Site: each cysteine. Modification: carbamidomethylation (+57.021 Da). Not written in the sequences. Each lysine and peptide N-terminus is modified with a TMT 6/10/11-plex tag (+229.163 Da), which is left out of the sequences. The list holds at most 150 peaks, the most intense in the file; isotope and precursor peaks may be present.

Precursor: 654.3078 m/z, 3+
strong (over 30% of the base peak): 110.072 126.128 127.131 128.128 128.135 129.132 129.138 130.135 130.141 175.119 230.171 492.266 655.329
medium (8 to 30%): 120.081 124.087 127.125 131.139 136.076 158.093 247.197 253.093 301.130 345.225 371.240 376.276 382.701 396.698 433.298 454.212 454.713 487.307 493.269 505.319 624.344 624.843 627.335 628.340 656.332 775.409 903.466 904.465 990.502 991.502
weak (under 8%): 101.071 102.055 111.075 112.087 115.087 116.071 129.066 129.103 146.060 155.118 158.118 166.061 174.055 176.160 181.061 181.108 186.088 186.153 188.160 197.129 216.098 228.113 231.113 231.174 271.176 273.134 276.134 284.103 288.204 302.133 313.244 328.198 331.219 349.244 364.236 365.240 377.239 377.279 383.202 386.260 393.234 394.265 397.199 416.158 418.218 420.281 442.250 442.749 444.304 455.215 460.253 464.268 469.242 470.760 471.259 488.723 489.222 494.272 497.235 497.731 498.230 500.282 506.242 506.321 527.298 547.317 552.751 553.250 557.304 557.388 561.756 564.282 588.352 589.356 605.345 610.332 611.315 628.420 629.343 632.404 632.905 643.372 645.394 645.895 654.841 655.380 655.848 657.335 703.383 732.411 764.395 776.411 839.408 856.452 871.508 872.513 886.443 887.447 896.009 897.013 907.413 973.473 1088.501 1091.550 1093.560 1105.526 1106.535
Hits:
1. FDYHDSQFQEM[Oxidation]LR (prob. 99%)
Modified residues: oxidation on M11; Chemical formula: C84[13C]4H126N21[15N]O27S; Precursor error: +1.4 ppm; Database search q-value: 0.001; Protein's organism: Mus musculus; Precursor neutral mass: 1959.902 Da; Order not shown by the fragments: Y3-H4, F8-Q9, E10-M11
Peak labels:
| m/z | ion |
|---|---|
| 101.071 | imm Q |
| 102.055 | imm E |
| 110.072 | imm H |
| 111.075 | imm H 13C |
| 112.087 | imm R-NH3 |
| 120.081 | imm F |
| 126.128 | reporter ion |
| 127.125 | reporter ion |
| 127.131 | reporter ion |
| 128.128 | reporter ion |
| 128.135 | reporter ion |
| 129.132 | reporter ion |
| 129.138 | reporter ion |
| 130.135 | reporter ion |
| 130.141 | reporter ion |
| 131.139 | reporter ion |
| 136.076 | imm Y |
| 158.093 | y1-NH3+ |
| 175.119 | y1+ |
| 230.171 | intact tag |
| 231.174 | intact tag 13C |
| 271.176 | y2-NH3+ |
| 288.204 | y2+ |
| 349.244 | a1+ |
| 371.240 | y3-CH4SO+ |
| 377.239 | b1+ |
| 396.698 | b4++ |
| 397.199 | b4++ 13C |
| 416.158 | internal-DYH |
| 454.212 | b5++ |
| 454.713 | b5++ 13C |
| 455.215 | b5++ 13C2 |
| 464.268 | a2+ |
| 488.723 | b6-H2O++ |
| 489.222 | b6-H2O++ 13C |
| 492.266 | b2+ |
| 493.269 | b2+ 13C |
| 494.272 | b2+ 13C2 |
| 497.731 | b6++ |
| 498.230 | b6++ 13C |
| 500.282 | y4-CH4SO+ |
| 552.751 | b7-H2O++ |
| 553.250 | b7-H2O++ 13C |
| 561.756 | b7++ |
| 564.282 | y4+ |
| 627.335 | a3+ |
| 628.340 | y5-CH4SO+ |
| 629.343 | y5-CH4SO+ 13C |
| 775.409 | y6-CH4SO+ |
| 776.411 | y6-CH4SO+ 13C |
| 839.408 | y6+ |
| 903.466 | y7-CH4SO+ |
| 904.465 | y7-CH4SO+ 13C |
| 907.413 | b5+ |
| 990.502 | y8-CH4SO+ |
| 991.502 | y8-CH4SO+ 13C |
| 1105.526 | y9-CH4SO+ |
| 1106.535 | y9-CH4SO+ 13C |

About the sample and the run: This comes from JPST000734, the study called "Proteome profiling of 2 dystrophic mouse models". Source species: Mus musculus. Sample details: strain: C57BL/6 background; material: tibialis anterior muscle; health: mixed: healthy and Duchenne muscular dystrophy models; multiplexed genotypes: wild type, mdx, mdx52 (3 mice each); fraction: IEF fraction 42. Protease: trypsin. Spectra from Q Exactive, fragmentation method HCD.